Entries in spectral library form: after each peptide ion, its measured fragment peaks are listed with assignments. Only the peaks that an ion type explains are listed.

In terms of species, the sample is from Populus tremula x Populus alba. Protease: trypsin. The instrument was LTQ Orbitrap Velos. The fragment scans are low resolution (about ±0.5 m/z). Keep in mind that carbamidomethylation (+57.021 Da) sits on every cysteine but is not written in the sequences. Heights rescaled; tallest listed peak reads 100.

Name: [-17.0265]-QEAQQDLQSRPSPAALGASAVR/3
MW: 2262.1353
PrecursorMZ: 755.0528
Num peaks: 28
312.13 8 b3
432.31 6 y4
440.30 8 b4
457.06 22 y10 2+
503.20 7 y5
548.74 34 y12 2+
560.31 57 y6
561.32 20 y6 iso1
568.32 17 b5
627.01 46 y13 2+
651.72 24 y19 3+
670.46 73 y14 2+
683.26 100 b6
734.33 64 y15 2+
791.24 26 y16 2+
796.26 54 b7 or b15 2+
848.77 55 y17 2+
852.43 18 b16 2+
907.38 12 b8-NH3 or b18-H2O 2+
912.45 46 y10 or y18 2+
916.82 18 b18 2+
924.59 16 b8
1045.46 13 b21 2+
1096.72 29 y12
1097.71 21 y12 iso1
1167.65 40 b10
1168.67 19 b10 iso1
1351.70 6 b12
Match probability: 99%

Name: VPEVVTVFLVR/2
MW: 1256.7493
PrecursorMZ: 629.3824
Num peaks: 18
326.23 14 b3
387.30 6 y3
397.30 7 a4
425.35 16 b4
426.34 6 b4 iso1
534.32 21 y4
580.06 100 y10 2+
607.39 17 b6-H2O
620.56 29 parent-H2O 2+
706.53 8 b7-H2O
734.53 42 y6
735.57 12 y6 iso1
833.60 54 y7
834.60 13 y7 iso1
932.66 26 y8
933.76 10 y8 iso1
1061.68 20 y9
1062.75 9 y9 iso1
Match probability: 99%

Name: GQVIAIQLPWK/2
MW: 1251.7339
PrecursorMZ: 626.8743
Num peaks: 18
186.10 11 b2
285.14 19 b3
370.26 10 a4
430.20 71 y3
469.29 20 b5
543.32 64 y4
582.32 73 b6
671.46 47 y5
692.48 27 b7-H2O
710.49 38 b7
784.59 74 y6
823.60 66 b8
855.53 100 y7
856.70 23 y7 iso1
968.69 78 y8
969.70 9 y8 iso1
1067.78 36 y9
1106.71 10 b10
Match probability: 99%

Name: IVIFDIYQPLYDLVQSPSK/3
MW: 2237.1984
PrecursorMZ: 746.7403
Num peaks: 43
331.18 10 y3
400.29 6 y4-H2O
418.24 36 y4
419.33 8 y4 iso1
432.93 7 b7 2+
437.29 5 y8 2+
473.40 6 b4
496.91 8 b8 2+
519.01 12 y9 2+
529.37 6 y5-NH3
546.27 57 y5
547.33 11 y5 iso1
588.44 17 b5
602.18 20 b10 2+
624.08 100 y11 2+
645.48 47 y6
646.45 21 y6 iso1
683.55 29 b11 2+ or b6-H2O
701.50 39 b6
702.60 21 b6 iso1
758.58 12 y7
769.65 16 y13 2+
797.70 40 b13 2+
846.96 24 b14 2+
864.64 24 b7
865.71 13 b7 iso1
873.61 33 y8
874.53 22 y8 iso1
883.66 12 y15 2+
954.89 19 b16 2+
957.33 46 y16 2+
992.62 98 b8
993.70 50 b8 iso1
1013.80 83 y17 2+
1036.59 51 y9
1037.66 36 y9 iso1
1202.85 22 b10
1203.82 9 b10 iso1
1229.75 7 y11-NH3
1246.81 42 y11
1247.71 33 y11 iso1
1480.86 20 b12
1481.84 6 b12 iso1
Match probability: 99%